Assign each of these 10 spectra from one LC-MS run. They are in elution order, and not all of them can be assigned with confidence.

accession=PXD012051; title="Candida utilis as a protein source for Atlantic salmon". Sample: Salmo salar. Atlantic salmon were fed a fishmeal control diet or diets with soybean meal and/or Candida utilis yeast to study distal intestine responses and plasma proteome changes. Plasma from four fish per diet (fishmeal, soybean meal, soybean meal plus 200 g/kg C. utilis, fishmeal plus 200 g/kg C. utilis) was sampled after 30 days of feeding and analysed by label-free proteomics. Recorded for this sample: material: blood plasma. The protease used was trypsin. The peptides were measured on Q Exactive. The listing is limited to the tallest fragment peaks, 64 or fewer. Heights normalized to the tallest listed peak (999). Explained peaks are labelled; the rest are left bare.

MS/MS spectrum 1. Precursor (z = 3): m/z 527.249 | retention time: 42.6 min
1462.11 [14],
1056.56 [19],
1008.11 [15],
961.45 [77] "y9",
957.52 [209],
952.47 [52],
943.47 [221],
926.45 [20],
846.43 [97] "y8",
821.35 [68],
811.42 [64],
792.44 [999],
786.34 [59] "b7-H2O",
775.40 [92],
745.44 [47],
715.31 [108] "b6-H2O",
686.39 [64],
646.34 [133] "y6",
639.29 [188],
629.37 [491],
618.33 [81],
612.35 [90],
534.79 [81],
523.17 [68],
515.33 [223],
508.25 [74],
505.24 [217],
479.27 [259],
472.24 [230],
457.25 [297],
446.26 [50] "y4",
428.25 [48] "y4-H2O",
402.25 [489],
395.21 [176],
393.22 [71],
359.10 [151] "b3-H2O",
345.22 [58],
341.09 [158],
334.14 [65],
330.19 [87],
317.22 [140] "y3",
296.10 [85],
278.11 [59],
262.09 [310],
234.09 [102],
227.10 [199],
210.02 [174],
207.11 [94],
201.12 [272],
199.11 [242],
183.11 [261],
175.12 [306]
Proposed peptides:
#1 ESC[Carbamidomethyl]IKDAEEAEGIK as its M+1 isotope (90%)
Formula: C64H107N17O27S
Calculated mass: 1577.7243 Da
Matched intensity: 10%

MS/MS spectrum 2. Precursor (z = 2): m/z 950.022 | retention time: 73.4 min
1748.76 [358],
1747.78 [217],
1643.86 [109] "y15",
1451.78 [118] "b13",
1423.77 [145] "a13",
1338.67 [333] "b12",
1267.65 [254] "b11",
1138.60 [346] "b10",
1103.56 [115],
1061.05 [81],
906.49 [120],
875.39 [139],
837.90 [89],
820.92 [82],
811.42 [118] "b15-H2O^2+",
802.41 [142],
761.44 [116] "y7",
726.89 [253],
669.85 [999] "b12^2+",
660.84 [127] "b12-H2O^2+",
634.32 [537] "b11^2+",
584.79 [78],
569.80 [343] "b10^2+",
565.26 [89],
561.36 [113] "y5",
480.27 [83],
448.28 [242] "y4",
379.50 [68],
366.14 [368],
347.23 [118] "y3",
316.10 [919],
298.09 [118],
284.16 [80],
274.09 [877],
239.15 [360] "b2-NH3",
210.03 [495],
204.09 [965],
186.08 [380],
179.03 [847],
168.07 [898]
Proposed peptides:
#1 VRPHVGTYLDEAITSIK (85%)
Formula: C85H139N23O26
Calculated mass: 1898.0262 Da
Matched intensity: 36%
Termini: one end was not made by the enzyme

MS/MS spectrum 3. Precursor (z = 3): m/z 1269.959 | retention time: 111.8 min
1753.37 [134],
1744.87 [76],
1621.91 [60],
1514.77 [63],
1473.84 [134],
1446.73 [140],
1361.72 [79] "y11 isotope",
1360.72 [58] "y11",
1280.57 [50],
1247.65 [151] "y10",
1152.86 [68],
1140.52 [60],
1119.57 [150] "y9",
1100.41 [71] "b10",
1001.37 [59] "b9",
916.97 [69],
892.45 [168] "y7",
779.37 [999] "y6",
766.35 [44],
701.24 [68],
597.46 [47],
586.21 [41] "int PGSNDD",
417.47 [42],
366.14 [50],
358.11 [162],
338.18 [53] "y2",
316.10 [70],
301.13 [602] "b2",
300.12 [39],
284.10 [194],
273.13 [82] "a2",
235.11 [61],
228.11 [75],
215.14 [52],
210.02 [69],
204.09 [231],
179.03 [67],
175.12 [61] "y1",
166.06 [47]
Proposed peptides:
#1 YHPGSNDDDVKELNVGGATNTFLLQNLLPNTEYR as its M+3 isotope (65%)
#2 YHPGSNDDDVKELNVGGATN[Deamidated]TFLLQNLLPNTEYR as its M+2 isotope (10%)
#3 YHPGSNDDDVKELN[Deamidated]VGGATNTFLLQNLLPNTEYR as its M+2 isotope (10%)
Either deamidation, or the instrument picked a heavier isotope.

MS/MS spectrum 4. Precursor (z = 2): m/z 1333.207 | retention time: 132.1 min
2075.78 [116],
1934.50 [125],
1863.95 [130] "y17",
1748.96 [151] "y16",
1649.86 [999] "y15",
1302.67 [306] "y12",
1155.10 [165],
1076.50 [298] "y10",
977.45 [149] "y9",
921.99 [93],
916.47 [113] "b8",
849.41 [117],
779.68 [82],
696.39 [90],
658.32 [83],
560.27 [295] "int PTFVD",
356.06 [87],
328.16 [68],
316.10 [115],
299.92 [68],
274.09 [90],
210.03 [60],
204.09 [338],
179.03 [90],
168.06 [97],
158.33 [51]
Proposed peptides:
#1 DKLPTFVDVPHLLLVAEMEGVEGR as its M+1 isotope (90%)
Formula: C120H194N30O36S
Calculated mass: 2663.3993 Da
Matched intensity: 56%

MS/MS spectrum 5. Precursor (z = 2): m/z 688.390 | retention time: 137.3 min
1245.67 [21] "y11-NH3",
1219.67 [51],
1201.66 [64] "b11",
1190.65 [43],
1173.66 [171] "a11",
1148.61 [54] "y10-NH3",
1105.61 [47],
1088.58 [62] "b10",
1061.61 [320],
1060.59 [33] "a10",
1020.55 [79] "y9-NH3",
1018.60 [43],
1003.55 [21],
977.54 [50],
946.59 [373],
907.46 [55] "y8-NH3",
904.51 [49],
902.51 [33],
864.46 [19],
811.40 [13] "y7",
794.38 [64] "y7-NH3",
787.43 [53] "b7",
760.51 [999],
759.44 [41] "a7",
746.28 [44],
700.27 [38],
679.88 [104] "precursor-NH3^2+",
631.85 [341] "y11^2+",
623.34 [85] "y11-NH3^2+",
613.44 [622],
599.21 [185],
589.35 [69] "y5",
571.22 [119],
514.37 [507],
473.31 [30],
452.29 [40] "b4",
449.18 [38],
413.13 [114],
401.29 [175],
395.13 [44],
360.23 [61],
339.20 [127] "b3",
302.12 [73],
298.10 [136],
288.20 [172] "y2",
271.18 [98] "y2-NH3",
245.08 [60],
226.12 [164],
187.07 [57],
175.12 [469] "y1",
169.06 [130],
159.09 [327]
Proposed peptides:
#1 IPQLIAEIMGLR + a sodium ion in place of a proton (+21.982 Da) (site open) (90%)

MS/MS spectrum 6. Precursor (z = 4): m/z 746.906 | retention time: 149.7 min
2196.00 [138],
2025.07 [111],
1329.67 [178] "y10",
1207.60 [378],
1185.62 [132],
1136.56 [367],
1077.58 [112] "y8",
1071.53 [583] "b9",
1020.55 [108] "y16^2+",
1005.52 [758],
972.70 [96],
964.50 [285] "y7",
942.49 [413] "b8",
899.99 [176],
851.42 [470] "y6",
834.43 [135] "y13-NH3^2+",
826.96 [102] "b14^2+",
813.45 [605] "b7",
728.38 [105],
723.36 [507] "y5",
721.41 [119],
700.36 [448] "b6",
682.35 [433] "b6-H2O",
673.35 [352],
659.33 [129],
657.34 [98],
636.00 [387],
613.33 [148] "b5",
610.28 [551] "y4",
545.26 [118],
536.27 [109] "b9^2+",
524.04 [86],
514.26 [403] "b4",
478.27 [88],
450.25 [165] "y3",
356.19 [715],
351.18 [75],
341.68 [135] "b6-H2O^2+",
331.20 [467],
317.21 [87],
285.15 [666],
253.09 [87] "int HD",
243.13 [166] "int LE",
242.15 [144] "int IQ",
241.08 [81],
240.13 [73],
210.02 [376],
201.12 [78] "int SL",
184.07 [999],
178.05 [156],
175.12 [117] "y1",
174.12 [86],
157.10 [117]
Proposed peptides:
#1 RLEDVSLEELIQKVHDLLQLC[Carbamidomethyl]FQR as its M+3 isotope (95%)
Formula: C131H217N37O40S
Calculated mass: 2980.5804 Da
Matched intensity: 46%

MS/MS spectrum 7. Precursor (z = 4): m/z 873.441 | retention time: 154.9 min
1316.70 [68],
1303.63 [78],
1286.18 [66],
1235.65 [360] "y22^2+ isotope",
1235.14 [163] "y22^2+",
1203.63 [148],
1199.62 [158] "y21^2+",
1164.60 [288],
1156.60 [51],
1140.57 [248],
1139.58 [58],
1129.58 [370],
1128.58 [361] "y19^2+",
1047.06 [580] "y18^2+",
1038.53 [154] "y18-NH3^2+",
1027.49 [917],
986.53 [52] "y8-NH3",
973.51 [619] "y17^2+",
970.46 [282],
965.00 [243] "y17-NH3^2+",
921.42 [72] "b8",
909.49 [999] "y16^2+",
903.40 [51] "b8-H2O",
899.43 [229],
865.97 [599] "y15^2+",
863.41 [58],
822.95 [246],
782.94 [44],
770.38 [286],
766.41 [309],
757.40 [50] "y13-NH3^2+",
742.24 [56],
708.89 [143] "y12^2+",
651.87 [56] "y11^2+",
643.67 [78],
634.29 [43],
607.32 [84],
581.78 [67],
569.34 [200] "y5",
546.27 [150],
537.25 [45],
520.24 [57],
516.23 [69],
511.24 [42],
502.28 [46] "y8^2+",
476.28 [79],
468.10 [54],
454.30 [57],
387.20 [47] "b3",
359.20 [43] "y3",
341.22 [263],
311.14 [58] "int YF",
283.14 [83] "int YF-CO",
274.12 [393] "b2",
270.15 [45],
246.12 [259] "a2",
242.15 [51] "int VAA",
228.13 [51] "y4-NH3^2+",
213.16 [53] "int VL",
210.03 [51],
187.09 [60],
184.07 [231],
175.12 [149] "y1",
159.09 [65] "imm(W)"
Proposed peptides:
#1 SWLNAADYVAAAYFQSSLNNSVLFMRPLPSR as its M+2 isotope (99%)
Formula: C159H238N42O45S
Calculated mass: 3487.7347 Da
Matched intensity: 54%

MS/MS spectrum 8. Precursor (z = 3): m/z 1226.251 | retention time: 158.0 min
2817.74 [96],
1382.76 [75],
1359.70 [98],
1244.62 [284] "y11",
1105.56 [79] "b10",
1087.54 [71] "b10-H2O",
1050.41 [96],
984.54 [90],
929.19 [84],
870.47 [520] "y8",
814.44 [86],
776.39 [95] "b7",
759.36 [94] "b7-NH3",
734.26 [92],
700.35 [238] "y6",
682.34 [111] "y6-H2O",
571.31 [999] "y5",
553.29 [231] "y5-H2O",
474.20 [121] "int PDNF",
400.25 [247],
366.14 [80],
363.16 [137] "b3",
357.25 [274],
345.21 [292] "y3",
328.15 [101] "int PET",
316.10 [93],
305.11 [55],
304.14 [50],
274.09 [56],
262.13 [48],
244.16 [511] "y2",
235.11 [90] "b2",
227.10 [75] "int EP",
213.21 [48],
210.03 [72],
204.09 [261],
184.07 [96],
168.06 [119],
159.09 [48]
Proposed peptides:
#1 AYQLNSVSELPDNFMEVTDYLC[Carbamidomethyl]TLGLEPETPK as its M+3 isotope (85%)
Formula: C162H249N37O56S2
Calculated mass: 3672.7215 Da
Matched intensity: 64%

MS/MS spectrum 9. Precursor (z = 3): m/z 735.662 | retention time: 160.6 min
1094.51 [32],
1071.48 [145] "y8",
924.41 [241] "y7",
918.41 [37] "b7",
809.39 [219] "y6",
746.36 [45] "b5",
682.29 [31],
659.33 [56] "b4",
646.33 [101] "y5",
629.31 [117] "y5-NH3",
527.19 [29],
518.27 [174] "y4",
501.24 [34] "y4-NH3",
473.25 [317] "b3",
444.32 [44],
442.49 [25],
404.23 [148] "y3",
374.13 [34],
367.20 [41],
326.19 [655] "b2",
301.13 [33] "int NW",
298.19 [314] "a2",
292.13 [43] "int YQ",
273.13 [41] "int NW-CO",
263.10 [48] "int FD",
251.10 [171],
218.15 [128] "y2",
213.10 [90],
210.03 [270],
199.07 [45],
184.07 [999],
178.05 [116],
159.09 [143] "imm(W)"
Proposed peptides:
#1 [Delta:H(2)C(2)]-LWFWSDGSEFDYQNWAK (85%)
Calculated mass: 2203.9640 Da
Matched intensity: 61%

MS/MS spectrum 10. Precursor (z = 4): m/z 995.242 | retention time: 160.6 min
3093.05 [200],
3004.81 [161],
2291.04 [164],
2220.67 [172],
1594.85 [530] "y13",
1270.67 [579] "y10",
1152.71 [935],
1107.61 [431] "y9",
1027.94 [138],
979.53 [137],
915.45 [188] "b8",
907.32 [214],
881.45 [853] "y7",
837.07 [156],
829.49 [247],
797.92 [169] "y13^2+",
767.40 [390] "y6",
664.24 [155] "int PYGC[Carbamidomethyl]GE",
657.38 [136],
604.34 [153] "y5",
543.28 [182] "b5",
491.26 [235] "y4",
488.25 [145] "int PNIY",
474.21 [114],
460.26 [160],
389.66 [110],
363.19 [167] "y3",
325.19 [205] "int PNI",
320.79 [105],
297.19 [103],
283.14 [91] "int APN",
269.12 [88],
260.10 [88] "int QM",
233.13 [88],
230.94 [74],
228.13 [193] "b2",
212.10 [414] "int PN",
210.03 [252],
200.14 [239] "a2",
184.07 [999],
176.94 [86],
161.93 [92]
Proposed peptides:
#1 NLDSLLQMPYGC[Carbamidomethyl]GEQNMVLFAPNIYILNYLQSTR as its M+2 isotope (75%)
#2 NLDSLLQMPYGC[Carbamidomethyl]GEQN[Deamidated]MVLFAPNIYILNYLQSTR as its M+1 isotope (10%)
Either deamidation, or the instrument picked a heavier isotope.